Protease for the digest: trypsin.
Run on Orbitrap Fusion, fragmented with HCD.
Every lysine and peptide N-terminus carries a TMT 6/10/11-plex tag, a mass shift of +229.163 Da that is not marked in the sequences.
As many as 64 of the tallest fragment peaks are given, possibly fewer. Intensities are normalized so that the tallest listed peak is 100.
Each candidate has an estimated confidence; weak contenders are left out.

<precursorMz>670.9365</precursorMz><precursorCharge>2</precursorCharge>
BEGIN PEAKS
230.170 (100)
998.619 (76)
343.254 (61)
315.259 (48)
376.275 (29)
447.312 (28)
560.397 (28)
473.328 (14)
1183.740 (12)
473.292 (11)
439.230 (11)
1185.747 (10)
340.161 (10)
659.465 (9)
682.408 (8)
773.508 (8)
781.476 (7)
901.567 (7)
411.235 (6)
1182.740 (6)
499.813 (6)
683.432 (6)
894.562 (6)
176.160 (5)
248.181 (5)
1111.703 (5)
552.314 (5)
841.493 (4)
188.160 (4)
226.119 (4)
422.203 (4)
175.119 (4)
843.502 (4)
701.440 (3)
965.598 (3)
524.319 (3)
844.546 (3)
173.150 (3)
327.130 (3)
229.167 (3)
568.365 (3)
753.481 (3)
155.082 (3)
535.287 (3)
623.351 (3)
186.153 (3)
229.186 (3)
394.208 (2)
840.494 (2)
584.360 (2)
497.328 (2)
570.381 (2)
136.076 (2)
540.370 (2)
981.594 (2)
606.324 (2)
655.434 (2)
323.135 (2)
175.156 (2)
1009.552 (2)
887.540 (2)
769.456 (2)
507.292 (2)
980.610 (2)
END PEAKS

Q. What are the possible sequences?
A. LPGANVLAK
Confidence in the match: 99%

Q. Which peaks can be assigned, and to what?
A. [(155.082, "internal PG"), (226.119, "internal PGA"), (230.170, "whole tag"), (315.259, "a1"), (340.161, "internal PGAN"), (343.254, "b1"), (376.275, "y1"), (439.230, "internal PGANV"), (447.312, "y2"), (497.328, "b3"), (499.813, "y8(2+)"), (540.370, "a4"), (552.314, "internal PGANVL"), (560.397, "y3"), (568.365, "b4"), (659.465, "y4"), (682.408, "b5"), (753.481, "a6"), (773.508, "y5"), (781.476, "b6"), (844.546, "y6"), (894.562, "b7"), (901.567, "y7"), (965.598, "b8"), (981.594, "y8-17"), (998.619, "y8")]